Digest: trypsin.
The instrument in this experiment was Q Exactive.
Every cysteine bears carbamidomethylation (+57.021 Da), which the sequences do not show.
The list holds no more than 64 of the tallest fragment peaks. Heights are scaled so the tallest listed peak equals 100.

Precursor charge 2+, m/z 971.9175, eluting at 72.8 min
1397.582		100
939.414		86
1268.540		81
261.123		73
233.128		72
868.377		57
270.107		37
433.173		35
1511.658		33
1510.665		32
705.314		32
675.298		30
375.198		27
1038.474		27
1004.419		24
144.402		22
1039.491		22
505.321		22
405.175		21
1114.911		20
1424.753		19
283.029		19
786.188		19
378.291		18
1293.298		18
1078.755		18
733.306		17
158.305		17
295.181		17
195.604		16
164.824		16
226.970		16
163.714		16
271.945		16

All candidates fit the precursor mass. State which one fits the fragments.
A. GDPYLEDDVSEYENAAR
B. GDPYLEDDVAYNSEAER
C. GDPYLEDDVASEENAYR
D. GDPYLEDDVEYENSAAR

B. Count of matched b and y ions: 9 for A, 12 for B, 10 for C and 9 for D.

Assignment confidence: very high
Labelled peaks:
233.128: internal PY-28
261.123: internal PY
270.107: b3
375.198: y3
405.175: a4
433.173: b4
675.298: b6
705.314: y6
733.306: internal PYLEDD
868.377: y7
939.414: y8
1004.419: b9
1038.474: y9
1268.540: y11
1397.582: y12
1510.665: y13
1511.658: y13 isotope